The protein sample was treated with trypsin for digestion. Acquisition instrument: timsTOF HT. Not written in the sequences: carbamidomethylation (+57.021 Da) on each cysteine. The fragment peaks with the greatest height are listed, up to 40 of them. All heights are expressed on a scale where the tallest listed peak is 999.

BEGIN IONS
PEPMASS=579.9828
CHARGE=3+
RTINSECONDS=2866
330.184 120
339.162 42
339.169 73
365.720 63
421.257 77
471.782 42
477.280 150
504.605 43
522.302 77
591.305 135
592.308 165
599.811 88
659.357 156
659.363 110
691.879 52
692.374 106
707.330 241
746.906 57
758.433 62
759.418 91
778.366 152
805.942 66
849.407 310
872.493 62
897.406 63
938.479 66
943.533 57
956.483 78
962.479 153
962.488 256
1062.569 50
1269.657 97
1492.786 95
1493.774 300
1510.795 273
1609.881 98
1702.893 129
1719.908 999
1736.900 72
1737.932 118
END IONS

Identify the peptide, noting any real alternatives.
QVQLAHVLAADDSSKR
Match probability: 99%

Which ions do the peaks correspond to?
330.184 b6-H2O++, 339.169 b3-NH3, 421.257 LAHV internal, 471.782 b9-H2O++, 477.280 y4, 522.302 b5-H2O, 591.305 y11-NH3++, 592.308 y5, 599.811 y11++, 659.363 b6-H2O, 691.879 y13++, 707.330 y6, 746.906 y14-H2O++, 758.433 b7-H2O, 759.418 b7-NH3, 778.366 y7, 849.407 y8, 872.493 b8-NH3, 943.533 b9-NH3, 962.488 y9, 1269.657 y12, 1492.786 y14-H2O, 1493.774 y14-NH3, 1510.795 y14, 1609.881 y15, 1737.932 prec

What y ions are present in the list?
y4, y5, y6, y7, y8, y9, y11, y12, y13, y14 and y15.

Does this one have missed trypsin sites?
1, after K15.